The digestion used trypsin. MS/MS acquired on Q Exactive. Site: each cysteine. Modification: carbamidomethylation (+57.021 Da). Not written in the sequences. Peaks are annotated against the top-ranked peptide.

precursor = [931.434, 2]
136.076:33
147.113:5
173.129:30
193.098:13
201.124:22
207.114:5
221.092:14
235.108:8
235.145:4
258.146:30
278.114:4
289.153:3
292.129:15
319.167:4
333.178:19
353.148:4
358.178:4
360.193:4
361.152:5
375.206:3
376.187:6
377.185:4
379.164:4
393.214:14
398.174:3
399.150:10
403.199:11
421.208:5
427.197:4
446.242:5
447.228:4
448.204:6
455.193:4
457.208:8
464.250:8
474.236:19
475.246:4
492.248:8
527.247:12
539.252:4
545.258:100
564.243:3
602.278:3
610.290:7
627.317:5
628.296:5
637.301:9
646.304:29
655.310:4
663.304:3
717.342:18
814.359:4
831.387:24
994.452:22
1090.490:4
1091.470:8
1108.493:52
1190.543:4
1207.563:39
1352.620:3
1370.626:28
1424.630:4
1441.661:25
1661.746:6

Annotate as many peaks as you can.
136.076 Imm-Y, 147.113 y1, 173.129 a2, 193.098 int GY-CO, 201.124 b2, 207.114 int YA-CO, 221.092 int GY, 235.108 int YA, 258.146 b3, 278.114 int NY, 292.129 int GYA, 333.178 y3, 377.185 int YVN, 393.214 a4, 398.174 int YAY, 399.150 int PDGE, 403.199 b4-H2O, 421.208 b4, 448.204 y4, 455.193 int GYAY, 464.250 a5, 474.236 b5-H2O, 492.248 b5, 527.247 y5-H2O, 545.258 y5, 627.317 a6, 628.296 y6-H2O, 637.301 b6-H2O, 646.304 y6, 655.310 b6, 717.342 y7, 814.359 y8-NH3, 831.387 y8, 994.452 y9, 1090.490 y10-H2O, 1091.470 y10-NH3, 1108.493 y10, 1190.543 y11-NH3, 1207.563 y11, 1352.620 y12-H2O, 1370.626 y12, 1424.630 y13-NH3, 1441.661 y13, 1661.746 y15

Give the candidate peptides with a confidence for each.
SLGYAYVNYNATPDGEK
Reliability: 99%

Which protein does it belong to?
Polyadenylate-binding protein (FUG_LOCUS728, A0A2H3G547, Gibberella zeae), residues 99 to 115.

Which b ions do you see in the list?
b2, b3, b4, b5 and b6.

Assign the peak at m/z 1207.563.
m/z 1207.563 is due to y11, that is, the last 11 residues (VNYNATPDGEK), charge 1+.

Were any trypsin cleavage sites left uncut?
There are none.